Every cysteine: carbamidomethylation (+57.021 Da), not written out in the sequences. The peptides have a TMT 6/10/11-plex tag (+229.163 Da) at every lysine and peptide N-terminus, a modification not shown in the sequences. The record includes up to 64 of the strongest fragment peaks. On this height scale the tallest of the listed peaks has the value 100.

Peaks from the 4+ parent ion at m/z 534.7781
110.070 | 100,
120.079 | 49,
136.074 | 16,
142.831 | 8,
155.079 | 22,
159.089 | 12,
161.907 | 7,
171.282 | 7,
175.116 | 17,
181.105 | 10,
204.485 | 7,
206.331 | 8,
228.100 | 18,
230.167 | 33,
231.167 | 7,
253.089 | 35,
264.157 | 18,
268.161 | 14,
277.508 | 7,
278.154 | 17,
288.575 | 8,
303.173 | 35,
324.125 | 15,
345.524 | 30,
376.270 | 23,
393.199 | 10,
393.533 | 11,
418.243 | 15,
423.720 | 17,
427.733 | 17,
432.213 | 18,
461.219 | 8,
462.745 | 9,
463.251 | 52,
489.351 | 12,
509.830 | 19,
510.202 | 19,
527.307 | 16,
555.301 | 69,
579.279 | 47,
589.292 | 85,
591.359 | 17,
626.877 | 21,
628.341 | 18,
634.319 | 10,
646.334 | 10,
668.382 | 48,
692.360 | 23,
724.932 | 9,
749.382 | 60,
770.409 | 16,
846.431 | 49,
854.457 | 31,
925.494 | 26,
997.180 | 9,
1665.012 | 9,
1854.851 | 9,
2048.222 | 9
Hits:
1. STHIWAHDLPGLFEQR (prob. 99%)
Precursor mass error: -13.2 ppm
Explained intensity: 74%
Protein: Mitogen-activated protein kinase kinase kinase kinase 2 (Map4k2, Q61161)
Observed mass: 2135.083 Da
Annotated peaks: 110.070 is H immonium; 120.079 is F immonium; 155.079 is internal PG; 159.089 is W immonium; 175.116 is y1; 230.167 is tag ion; 253.089 is internal HD; 268.161 is internal LPG; 278.154 is b3(2+); 303.173 is y2; 324.125 is internal AHD; 393.199 is b8(3+); 393.533 is b8(3+) M+1; 418.243 is b2; 423.720 is y7(2+); 427.733 is b5(2+); 432.213 is y3; 463.251 is b6(2+); 510.202 is internal WAHD; 527.307 is a3; 555.301 is b3; 579.279 is y4; 589.292 is b8(2+); 668.382 is b4; 692.360 is y5; 749.382 is y6; 770.409 is b12-H2O(2+); 846.431 is y7; 854.457 is b5; 925.494 is b6

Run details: The sample material stems from Mus musculus. Sample details: run type: fraction series; material: striatum; mixed conditions: vehicle + L-dopa and sitagliptin + L-dopa; fraction: fraction 09. Enzyme: trypsin. Recorded with HCD fragmentation (instrument: Orbitrap Exploris 240).